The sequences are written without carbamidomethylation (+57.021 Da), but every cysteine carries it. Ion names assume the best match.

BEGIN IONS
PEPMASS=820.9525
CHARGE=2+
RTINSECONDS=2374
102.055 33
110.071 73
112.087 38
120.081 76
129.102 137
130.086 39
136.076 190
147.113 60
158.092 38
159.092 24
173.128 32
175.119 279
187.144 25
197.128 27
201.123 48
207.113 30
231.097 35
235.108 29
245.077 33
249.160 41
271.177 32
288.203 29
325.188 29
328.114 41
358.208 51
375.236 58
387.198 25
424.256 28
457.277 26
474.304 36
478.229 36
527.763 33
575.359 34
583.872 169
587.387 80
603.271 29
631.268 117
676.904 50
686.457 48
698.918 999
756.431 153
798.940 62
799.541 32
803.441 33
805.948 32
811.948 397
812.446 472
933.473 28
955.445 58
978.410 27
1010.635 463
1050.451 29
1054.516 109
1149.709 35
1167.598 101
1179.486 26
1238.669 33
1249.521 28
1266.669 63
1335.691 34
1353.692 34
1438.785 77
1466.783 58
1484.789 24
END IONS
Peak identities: 175.119: y1, 288.203: y2, 375.236: y3, 474.304: y4, 587.387: y5, 686.457: y6, 799.541: y7, 1010.635: y9, 583.872: y10++, 698.918: y12++, 756.431: y13++, 245.077: b2, 631.268: b5, 955.445: b8, 478.229: b8++, 1054.516: b9, 527.763: b9++, 1167.598: b10, 1266.669: b11, 1353.692: b12, 1466.783: b13, 158.092: y1-NH3, 271.177: y2-NH3, 358.208: y3-NH3, 457.277: y4-NH3, 1149.709: y10-NH3, 575.359: y10-NH3++, 328.114: b3-H2O, 1335.691: b12-H2O, 102.055: a1, 603.271: a5, 1238.669: a11, 1438.785: a13, 811.948: parent-H2O++, 812.446: parent-NH3++, 173.128: int SL-CO, 201.123: int SL, 231.097: int TE, 325.188: int PNL, 387.198: int TER, 424.256: int PNLV, 112.087: imm R-NH3
Ranking:
  EDTERPNLVLVSLR (confidence 0.99)
Molecular formula: C70H121N21O24 | Theoretical neutral mass: 1639.8893 Da | Mass error: +0.7 ppm | Bond coverage: 11 of 13 | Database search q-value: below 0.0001 | Neutral mass: 1639.890 Da

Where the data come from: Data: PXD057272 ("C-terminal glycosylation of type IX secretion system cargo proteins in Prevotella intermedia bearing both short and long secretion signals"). The sample material stems from Prevotella intermedia ATCC 25611 = DSM 20706. The protease used was trypsin. Spectra from Orbitrap Fusion Lumos.